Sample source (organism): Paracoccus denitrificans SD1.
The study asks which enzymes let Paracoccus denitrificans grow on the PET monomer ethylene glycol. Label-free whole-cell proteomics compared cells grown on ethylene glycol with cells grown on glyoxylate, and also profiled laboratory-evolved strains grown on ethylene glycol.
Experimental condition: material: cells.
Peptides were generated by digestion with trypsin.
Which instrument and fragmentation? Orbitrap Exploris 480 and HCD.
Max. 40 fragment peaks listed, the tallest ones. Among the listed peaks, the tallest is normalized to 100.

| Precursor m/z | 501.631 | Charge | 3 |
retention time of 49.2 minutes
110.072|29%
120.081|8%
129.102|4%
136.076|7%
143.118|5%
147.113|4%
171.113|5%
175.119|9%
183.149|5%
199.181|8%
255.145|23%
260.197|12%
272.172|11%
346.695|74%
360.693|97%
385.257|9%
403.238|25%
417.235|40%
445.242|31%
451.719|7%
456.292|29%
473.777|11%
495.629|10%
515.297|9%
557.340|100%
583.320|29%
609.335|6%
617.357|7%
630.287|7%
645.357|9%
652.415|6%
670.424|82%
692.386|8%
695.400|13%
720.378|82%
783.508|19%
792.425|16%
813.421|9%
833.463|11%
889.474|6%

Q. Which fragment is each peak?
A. 175.12 is y_1+ +R | 272.17 is y_2+ +P | 385.26 is y_3+ +L | 456.29 is y_4+ +A | 557.34 is y_5+ +T | 670.42 is y_6+ +L | 783.51 is y_7+ +L | 695.40 is y_12++ | 583.32 is b_5+ | 720.38 is b_6+ +H | 360.69 is b_6++ | 833.46 is b_7+ +L | 417.24 is b_7++ | 473.78 is b_8++ +L | 255.15 is y_2-NH3+ | 652.42 is y_6-H2O+ | 515.30 is b_9-H2O++ | 692.39 is a_6+ | 495.63 is precursor-H2O+++ | 110.07 is imm(H)

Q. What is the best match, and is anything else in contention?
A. ISRPEHLLTALPR [0.99]